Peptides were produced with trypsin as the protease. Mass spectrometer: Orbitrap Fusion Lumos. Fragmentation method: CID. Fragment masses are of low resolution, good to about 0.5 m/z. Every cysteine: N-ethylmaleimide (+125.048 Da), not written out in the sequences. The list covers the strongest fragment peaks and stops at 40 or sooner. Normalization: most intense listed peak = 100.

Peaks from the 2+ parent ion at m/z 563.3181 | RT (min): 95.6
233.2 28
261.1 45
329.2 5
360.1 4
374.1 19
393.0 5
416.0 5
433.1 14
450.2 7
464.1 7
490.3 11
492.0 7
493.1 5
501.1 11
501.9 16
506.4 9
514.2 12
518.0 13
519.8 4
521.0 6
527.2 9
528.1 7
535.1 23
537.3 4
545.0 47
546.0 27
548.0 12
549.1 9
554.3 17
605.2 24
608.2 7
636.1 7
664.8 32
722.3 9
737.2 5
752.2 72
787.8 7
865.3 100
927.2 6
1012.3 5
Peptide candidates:
1. LFIFDTTLR | high, 99%
Mods: none
Chemical formula: C54H84N12O14
Calculated mass: 1124.6230 Da
Intensity explained: 54%
Neutral mass: 1124.622 Da
Fragment ions: 233.2: a2, 261.1: b2, 374.1: b3, 433.1: y7++, 490.3: y4, 521.0: b4, 554.3: p-H2O++, 605.2: y5, 608.2: a5, 636.1: b5, 737.2: b6, 752.2: y6, 865.3: y7, 1012.3: y8